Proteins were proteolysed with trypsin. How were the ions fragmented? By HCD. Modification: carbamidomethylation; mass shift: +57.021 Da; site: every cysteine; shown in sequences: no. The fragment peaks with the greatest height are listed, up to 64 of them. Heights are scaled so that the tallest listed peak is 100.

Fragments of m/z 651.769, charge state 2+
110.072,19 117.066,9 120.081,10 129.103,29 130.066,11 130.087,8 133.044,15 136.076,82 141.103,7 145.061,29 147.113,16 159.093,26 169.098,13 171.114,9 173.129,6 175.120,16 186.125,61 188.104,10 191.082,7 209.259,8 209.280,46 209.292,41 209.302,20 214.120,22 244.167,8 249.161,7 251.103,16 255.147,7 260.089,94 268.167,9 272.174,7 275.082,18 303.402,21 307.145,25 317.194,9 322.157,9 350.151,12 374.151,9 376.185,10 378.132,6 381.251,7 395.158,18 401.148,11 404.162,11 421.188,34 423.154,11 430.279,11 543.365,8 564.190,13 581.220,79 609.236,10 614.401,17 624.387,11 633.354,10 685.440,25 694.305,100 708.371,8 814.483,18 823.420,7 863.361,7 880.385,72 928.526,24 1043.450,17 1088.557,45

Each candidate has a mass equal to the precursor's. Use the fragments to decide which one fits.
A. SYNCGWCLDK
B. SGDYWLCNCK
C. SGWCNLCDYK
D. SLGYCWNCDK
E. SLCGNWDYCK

Option B. b and y ions that find a matching peak: 2 for A, 11 for B, 2 for C, 1 for D and 2 for E.

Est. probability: 0.99
Labelled peaks: 147.113 y1 +K, 307.145 y2 +C, 421.188 y3 +N, 581.220 y4 +C, 694.305 y5 +L, 880.385 y6 +W, 1043.450 y7 +Y, 145.061 b2 +SG, 260.089 b3 +D, 423.154 b4 +Y, 609.236 b5 +W, 129.103 y1-H2O, 130.087 y1-NH3, 404.162 y3-NH3, 564.190 y4-NH3, 863.361 y6-NH3, 117.066 a2, 395.158 a4, 275.082 internal-CN, 322.157 internal-YW-CO, 350.151 internal-YW, 133.044 C(cam) immonium, 136.076 Y immonium, 159.093 W immonium